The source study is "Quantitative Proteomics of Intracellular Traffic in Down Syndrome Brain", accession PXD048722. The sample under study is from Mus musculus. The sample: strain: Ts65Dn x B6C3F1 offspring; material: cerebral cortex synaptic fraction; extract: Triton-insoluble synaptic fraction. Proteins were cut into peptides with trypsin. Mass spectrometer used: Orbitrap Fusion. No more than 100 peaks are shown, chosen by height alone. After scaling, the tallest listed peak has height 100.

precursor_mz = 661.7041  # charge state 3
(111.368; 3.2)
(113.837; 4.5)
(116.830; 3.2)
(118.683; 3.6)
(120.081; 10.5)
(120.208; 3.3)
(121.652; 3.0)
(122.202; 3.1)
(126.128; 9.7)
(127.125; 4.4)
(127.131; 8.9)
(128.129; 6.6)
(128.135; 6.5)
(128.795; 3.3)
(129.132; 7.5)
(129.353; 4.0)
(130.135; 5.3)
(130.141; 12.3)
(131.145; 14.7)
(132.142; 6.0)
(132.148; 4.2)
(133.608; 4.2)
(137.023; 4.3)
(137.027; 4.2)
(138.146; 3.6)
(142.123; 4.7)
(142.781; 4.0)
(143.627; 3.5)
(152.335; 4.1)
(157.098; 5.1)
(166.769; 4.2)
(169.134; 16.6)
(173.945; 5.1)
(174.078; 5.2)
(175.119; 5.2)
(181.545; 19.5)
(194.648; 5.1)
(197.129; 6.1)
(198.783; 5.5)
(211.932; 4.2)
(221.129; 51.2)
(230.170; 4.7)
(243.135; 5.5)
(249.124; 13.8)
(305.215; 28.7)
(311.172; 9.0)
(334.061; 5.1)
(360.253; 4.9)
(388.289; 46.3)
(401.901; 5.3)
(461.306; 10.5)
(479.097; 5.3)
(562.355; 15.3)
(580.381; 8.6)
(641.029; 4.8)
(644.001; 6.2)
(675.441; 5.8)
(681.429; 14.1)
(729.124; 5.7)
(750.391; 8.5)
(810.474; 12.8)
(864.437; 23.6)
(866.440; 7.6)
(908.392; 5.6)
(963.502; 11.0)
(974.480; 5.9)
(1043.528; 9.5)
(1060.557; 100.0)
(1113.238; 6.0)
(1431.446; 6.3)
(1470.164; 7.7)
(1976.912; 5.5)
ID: TFK[+304.2071]ELPVNAQNYVR - 99%
Elemental formula: C84[13C]7H144N22[15N]2O25 | Calculated monoisotopic mass: 1982.0910 Da | Explained intensity: 63% | Source protein: Adenylosuccinate synthetase isozyme 2 (Adss2, P46664) | Order not fixed by the main ion series: T1-F2, A9-V13
Peak assignments: 120.081: imm. F, 126.128: tag reporter, 127.125: tag reporter, 127.131: tag reporter, 128.129: tag reporter, 128.135: tag reporter, 129.132: tag reporter, 130.135: tag reporter, 130.141: tag reporter, 131.145: tag reporter, 132.142: tag reporter, 132.148: tag reporter, 169.134: int(PV-CO), 175.119: y1, 197.129: int(PV), 221.129: a2, 243.135: int(EL), 249.124: b2, 305.215: whole tag, 311.172: int(PVN), 562.355: int(K[+304.2071]E), 580.381: int(FK[+304.2071]), 675.441: int(K[+304.2071]EL), 681.429: b3, 750.391: y6, 810.474: b4, 864.437: y7, 963.502: y8, 1043.528: y9-NH3, 1060.557: y9